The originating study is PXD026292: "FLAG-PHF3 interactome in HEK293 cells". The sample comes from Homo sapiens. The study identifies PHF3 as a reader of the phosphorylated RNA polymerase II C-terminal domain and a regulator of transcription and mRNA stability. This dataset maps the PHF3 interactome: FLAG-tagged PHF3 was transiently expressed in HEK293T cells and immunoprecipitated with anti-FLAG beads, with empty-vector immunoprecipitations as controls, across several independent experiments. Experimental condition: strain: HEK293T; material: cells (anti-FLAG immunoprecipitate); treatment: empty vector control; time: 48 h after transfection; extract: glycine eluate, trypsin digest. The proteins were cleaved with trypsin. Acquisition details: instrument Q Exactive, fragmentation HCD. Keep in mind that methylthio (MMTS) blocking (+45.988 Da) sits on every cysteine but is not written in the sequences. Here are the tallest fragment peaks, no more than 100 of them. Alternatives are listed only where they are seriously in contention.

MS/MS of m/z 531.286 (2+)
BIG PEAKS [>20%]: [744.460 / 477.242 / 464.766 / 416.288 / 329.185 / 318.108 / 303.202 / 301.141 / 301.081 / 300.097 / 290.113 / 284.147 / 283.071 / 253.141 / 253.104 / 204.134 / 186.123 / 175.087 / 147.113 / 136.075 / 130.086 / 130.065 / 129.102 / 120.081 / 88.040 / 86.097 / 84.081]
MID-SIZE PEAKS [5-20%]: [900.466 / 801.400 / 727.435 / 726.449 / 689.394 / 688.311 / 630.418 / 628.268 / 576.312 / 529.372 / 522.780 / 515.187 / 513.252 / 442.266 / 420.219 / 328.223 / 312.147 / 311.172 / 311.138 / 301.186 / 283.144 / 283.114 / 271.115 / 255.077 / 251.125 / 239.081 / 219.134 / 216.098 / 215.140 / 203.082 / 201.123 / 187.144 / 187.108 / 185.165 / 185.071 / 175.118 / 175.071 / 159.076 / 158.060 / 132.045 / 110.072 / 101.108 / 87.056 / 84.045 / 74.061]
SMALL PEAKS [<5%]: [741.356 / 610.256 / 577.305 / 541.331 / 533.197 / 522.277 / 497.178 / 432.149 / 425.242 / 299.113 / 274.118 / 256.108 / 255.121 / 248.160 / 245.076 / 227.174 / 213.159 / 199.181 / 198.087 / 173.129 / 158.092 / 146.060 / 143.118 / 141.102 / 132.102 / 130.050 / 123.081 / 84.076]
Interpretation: DW(+15.99)NTLIVGK (0.75)
Measured neutral mass: 1060.557 Da
What each peak is:
86.097	imm. L/I
204.134	y2
303.202	y3
129.102	y1-H2O
84.081	imm. K-NH3
147.113	y1
88.040	a1
744.460	y7
130.086	y1-NH3
290.113	a2
318.108	b2
416.288	y4
300.097	b2-H2O
186.123	y2-H2O
464.766	y8-H2O++
630.418	y6
442.266	NTLI internal
529.372	y5
87.056	imm. N
628.268	b5-H2O
74.061	imm. T
727.435	y7-NH3
515.187	b4-H2O
328.223	TLI internal
187.108	y2-NH3
101.108	imm. K
726.449	y7-H2O
533.197	b4
522.277	parent-H2O++
741.356	b6-H2O
432.149	b3